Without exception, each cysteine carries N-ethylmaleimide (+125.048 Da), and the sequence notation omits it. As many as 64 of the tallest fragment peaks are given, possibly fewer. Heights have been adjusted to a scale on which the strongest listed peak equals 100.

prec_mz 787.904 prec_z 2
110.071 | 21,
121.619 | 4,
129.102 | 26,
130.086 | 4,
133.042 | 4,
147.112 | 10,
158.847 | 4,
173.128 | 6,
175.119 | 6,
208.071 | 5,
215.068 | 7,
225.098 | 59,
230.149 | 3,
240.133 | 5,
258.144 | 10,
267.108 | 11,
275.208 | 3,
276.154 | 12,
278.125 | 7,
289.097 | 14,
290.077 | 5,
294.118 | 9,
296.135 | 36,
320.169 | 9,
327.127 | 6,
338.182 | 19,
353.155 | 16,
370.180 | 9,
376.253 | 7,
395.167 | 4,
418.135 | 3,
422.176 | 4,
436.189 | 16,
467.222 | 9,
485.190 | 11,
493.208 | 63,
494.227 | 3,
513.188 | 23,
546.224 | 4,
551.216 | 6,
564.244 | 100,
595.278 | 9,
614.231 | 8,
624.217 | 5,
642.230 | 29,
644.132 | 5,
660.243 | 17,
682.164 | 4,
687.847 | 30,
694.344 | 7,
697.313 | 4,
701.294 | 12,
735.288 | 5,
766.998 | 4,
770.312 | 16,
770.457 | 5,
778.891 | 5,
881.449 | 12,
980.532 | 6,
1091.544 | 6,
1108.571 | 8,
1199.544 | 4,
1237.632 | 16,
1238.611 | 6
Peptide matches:
1. SIHEQVSSTTETKK - 99%
Modifications: none
Chemical formula: C65H111N19O26
Calculated mass: 1573.7948 Da
Cleavages seen: 8 of 13
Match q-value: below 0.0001
From protein: Titin (Ttn, A0A8I5ZUN3)
Location: 33138-33151
Precursor neutral mass: 1573.793 Da
Order taken from the database: S1-I2, S7-E11
Interpreted peaks: 147.112 is y1; 275.208 is y2; 376.253 is y3; 881.449 is y8; 980.532 is y9; 1108.571 is y10; 1237.632 is y11; 687.847 is y12^2+; 338.182 is b3; 467.222 is b4; 595.278 is b5; 694.344 is b6; 1199.544 is b11; 129.102 is y1-H2O; 130.086 is y1-NH3; 1091.544 is y10-NH3; 320.169 is b3-H2O; 173.128 is a2; 778.891 is parent-H2O^2+; 395.167 is int. HEQ; 110.071 is imm(H)

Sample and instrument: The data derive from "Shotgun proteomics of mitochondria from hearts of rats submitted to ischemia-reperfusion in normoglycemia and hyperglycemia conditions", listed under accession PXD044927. The sample originates from Rattus norvegicus. Sample conditions: material: cardiac mitochondria; treatment: ex vivo ischemia-reperfusion; medium: hyperglycemic Krebs-Henseleit buffer. Peptides were produced with trypsin as the protease. What were the spectra measured on? Q Exactive HF.